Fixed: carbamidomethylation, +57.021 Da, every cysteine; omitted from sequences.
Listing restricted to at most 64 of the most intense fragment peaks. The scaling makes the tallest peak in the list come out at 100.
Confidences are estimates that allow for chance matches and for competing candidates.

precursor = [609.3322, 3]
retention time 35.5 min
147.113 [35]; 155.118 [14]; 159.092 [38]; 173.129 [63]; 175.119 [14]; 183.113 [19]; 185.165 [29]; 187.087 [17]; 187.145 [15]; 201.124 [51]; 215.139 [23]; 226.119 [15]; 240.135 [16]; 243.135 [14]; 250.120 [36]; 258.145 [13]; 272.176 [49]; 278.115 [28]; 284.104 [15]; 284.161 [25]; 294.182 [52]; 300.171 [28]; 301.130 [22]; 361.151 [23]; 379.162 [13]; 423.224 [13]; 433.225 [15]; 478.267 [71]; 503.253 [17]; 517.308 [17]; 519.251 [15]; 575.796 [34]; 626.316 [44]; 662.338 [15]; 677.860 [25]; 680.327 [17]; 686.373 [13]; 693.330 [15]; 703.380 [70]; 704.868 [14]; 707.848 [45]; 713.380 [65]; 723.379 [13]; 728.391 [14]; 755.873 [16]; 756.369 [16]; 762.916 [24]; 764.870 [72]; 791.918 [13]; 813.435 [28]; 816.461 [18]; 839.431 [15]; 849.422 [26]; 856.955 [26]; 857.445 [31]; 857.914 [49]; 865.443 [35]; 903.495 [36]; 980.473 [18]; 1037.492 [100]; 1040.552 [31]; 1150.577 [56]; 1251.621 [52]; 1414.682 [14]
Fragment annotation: {"y1 +K": 147.113, "y2 +F": 294.182, "y4 +PS": 478.267, "y6 +PQ": 703.380, "y7 +L": 816.461, "y8 +S": 903.495, "y9 +H": 1040.552, "y12^2 +SVQ": 677.860, "y13^2 +A": 713.380, "y14^2 +V": 762.916, "y15^2 +T": 813.435, "y16^2 +S": 856.955, "b2 +LS": 201.124, "y13-NH3^2": 704.868, "b2-H2O": 183.113, "b3-H2O": 284.161, "a2": 173.129, "internal VAS-H2O": 240.135, "internal VAS": 258.145}
Best candidate: LSTVASVQHSLPQPSFK
Estimated probability: 0.99
Mods: none | Elemental formula: C82H132N22O25 | Calculated monoisotopic mass: 1824.9734 Da | Precursor mass error: +0.8 ppm | Matched intensity: 36% | Backbone bonds with an ion: 12 of 16
Probable co-eluting peptide: IWNYTLGDGKQEEFK, charge 3, m/z 609.97; its peaks: b2 300.171, y3 423.224, y5 680.327, y7 865.443, y8 980.473, y9 1037.492, y10 1150.577, y11 1251.621, y12 1414.682

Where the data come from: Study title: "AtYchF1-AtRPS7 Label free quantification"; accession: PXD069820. The sample is from Arabidopsis thaliana. Sample details: material: whole seedlings; time: 11 days old. Proteins were cut into peptides with trypsin. Instrument = Orbitrap Fusion Lumos; fragmentation = HCD.